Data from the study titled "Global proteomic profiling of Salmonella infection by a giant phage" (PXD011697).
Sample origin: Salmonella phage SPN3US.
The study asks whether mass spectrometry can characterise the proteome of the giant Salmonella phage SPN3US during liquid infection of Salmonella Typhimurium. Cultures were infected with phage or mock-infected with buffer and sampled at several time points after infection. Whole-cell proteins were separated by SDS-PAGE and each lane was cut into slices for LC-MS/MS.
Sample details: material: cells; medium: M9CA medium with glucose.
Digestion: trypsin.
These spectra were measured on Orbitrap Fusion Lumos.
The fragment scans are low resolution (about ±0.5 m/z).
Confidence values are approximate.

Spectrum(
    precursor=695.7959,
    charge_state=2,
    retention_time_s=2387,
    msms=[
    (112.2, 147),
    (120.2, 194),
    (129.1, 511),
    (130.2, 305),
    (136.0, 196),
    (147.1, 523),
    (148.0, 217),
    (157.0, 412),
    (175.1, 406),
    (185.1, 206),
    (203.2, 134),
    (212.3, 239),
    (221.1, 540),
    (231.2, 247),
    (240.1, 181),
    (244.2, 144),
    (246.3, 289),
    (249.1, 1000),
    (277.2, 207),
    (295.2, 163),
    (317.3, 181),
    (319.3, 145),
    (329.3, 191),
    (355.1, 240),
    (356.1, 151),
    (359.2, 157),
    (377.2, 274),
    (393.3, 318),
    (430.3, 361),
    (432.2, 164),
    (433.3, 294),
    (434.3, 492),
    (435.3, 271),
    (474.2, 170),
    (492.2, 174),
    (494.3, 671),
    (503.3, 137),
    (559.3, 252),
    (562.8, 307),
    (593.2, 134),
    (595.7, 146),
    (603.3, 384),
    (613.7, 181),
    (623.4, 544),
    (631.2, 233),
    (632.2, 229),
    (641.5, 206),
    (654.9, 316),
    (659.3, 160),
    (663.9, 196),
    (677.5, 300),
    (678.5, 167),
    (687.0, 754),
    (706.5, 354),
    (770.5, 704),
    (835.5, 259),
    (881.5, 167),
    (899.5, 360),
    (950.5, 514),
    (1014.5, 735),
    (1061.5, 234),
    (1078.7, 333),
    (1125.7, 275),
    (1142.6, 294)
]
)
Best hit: M[Oxidation]TQDEFETM[Oxidation]VK (almost certain, 99%)
Formula: C57H91N13O23S2 | Calculated monoisotopic mass: 1389.5792 Da | Explained intensity: 43% | Cleavages seen: 9 of 10 | Protein match: Uncharacterized protein (SPN3US_0210, G5DEV3) | Position in protein: 1-11 | Protein's organism: Salmonella phage | Order taken from the database: M1-T2
Ion assignments:
m/z 129.1: y(1)-H2O
m/z 147.1: y(1)
m/z 221.1: a(2)
m/z 231.2: b(2)-H2O
m/z 246.3: y(2)
m/z 249.1: b(2)
m/z 359.2: b(3)-H2O
m/z 377.2: b(3)
m/z 393.3: y(3)
m/z 474.2: b(4)-H2O
m/z 492.2: b(4)
m/z 494.3: y(4)
m/z 623.4: y(5)
m/z 687.0: parent-H2O(2+)
m/z 770.5: y(6)
m/z 881.5: y(7)-H2O
m/z 899.5: y(7)
m/z 1014.5: y(8)
m/z 1142.6: y(9)